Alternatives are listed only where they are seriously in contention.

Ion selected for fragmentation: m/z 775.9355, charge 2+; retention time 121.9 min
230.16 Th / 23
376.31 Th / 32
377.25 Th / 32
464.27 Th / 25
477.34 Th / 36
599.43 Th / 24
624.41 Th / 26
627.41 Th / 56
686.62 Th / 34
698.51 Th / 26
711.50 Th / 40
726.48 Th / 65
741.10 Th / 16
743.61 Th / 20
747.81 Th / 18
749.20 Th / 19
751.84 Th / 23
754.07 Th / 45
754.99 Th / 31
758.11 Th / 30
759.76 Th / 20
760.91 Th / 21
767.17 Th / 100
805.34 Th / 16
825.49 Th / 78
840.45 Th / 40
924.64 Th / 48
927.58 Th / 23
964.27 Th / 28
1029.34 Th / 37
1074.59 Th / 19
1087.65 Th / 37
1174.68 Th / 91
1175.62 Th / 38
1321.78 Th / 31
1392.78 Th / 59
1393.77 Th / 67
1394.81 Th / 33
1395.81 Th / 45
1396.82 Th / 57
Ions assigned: 376.31 y1 +K[TMT6plex], 477.34 y2 +T, 624.41 y3 +F, 711.50 y4 +S, 825.49 y5 +N, 924.64 y6 +V, 1087.65 y7 +Y, 1174.68 y8 +S, 377.25 b1 +[TMT6plex]-F, 464.27 b2 +S, 627.41 b3 +Y, 726.48 b4 +V, 840.45 b5 +N, 927.58 b6 +S, 1074.59 b7 +F, 599.43 a3, 698.51 a4, 767.17 prec-H2O++
Assignment: [TMT6plex]-FSYVNSFTK[TMT6plex] (near certain, 99%)
Modified residues: a TMT 6/10/11-plex tag on the N-terminus and a TMT 6/10/11-plex tag on K9 | Chemical formula: C68[13C]8H113N13[15N]2O19 | Calculated monoisotopic mass: 1549.8546 Da | Backbone bonds with an ion: 8 of 8 | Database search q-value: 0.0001 | Observed mass: 1549.856 Da

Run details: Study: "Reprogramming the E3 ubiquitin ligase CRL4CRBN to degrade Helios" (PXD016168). The analysed material came from Homo sapiens. Recorded for this sample: run type: fraction series; strain: Jurkat; material: cells; health: T-cell acute lymphoblastic leukemia cell line; time: 4 hours; tmt channels: vehicle (DMSO) x3, ALV1 1 µM, ALV2 1 µM; fraction: 11. Cleavage enzyme: trypsin. Instrument: Orbitrap Fusion Lumos; fragmentation: CID. MS2 resolution: low (0.5 m/z tolerance).